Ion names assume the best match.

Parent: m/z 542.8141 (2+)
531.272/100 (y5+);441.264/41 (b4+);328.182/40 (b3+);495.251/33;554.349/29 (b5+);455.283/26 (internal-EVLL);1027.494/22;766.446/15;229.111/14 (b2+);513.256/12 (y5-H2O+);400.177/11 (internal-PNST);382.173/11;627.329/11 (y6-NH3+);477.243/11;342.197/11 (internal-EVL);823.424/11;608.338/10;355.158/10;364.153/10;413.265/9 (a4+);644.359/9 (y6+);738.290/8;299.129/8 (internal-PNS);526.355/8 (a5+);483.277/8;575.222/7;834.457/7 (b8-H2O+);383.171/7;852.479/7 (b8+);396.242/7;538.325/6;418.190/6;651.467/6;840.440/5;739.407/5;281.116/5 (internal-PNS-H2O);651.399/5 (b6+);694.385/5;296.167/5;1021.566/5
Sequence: VEVLLPNSTL
Posterior probability: 0.99
Not ruled out: none
Modified residues: none
Molecular formula: C49H85N11O16
Bonds covered: 6 of 9
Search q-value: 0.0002
Organism: Homo sapiens
Neutral mass: 1083.614 Da
Residues whose order the peaks leave open: V1-E2, N7-S8, T9-L10

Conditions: The sample derives from Homo sapiens. Sample details: material: pleural effusion cells; clinical group: epithelioid malignant pleural mesothelioma; extract: HLA class I peptides (W6/32 immunoprecipitation). The peptides went into the measurement without being digested by a protease. The mass spectrometer was Bruker Daltonics timsTOF series.